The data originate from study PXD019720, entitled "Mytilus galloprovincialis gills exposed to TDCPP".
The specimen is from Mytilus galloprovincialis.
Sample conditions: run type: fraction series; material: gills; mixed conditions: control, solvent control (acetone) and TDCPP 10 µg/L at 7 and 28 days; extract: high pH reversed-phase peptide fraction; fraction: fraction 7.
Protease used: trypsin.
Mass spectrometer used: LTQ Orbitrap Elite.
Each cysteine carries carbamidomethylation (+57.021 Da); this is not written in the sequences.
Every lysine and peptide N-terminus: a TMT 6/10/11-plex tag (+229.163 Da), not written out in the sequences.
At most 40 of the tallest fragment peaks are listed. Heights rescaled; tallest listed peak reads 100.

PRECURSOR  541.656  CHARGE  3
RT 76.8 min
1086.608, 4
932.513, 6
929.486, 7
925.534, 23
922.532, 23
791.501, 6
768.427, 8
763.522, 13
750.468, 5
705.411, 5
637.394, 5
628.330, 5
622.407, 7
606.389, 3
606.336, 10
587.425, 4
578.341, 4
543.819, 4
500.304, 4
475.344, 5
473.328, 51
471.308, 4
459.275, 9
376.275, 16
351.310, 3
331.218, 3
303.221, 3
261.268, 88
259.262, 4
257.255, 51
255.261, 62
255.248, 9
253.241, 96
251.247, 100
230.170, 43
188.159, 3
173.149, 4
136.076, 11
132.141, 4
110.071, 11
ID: KGFPM[Oxidation]DPK (confidence 0.90)
Modifications: oxidation on M5
Formula: C66[13C]12H126N13[15N]3O18S
Matched intensity: 17%
Bonds covered: 3 of 7
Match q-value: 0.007
Protein match: Tektin (MGAL_10B037938, A0A8B6HQ37)
Location: 472-479
Protein's organism: Mytilus galloprovincialis
Residues the ladder does not order: G2-D6
Labelled peaks: 376.275 -> y1, 473.328 -> y2, 587.425 -> b1, 763.522 -> a3, 230.170 -> tag ion